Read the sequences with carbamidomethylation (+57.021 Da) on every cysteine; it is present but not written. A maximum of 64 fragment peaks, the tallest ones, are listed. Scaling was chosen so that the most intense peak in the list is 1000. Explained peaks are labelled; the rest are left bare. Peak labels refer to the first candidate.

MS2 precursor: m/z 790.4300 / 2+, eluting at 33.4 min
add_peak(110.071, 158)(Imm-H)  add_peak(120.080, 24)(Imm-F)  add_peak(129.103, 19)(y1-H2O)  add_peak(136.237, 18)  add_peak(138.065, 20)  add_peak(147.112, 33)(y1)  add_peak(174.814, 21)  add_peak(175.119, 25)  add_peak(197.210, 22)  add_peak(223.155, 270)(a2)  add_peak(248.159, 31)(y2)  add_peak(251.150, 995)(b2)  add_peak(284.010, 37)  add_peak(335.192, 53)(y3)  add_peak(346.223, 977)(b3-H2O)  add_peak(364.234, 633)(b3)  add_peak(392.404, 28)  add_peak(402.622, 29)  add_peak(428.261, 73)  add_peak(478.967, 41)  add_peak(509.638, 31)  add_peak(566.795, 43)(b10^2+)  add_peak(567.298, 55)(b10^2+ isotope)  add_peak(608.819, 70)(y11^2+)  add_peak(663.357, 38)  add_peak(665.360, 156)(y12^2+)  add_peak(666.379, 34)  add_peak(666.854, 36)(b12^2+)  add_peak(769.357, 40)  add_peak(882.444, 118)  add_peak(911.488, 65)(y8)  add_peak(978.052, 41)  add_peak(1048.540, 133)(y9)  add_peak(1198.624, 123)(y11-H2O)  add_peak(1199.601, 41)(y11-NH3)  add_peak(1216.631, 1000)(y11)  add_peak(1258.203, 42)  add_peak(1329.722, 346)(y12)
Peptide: HLIPAHTFTNISTK (high, 99%)
Mods: none | Calculated monoisotopic mass: 1578.8518 Da | Mass error: -4.0 ppm | Share of listed intensity explained: 89% | Neutral mass: 1578.845 Da | Stretches of unproven order: H1-L2, P4-A5, T7-N10

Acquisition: Material from Homo sapiens was analysed. Fragment ions were generated by HCD.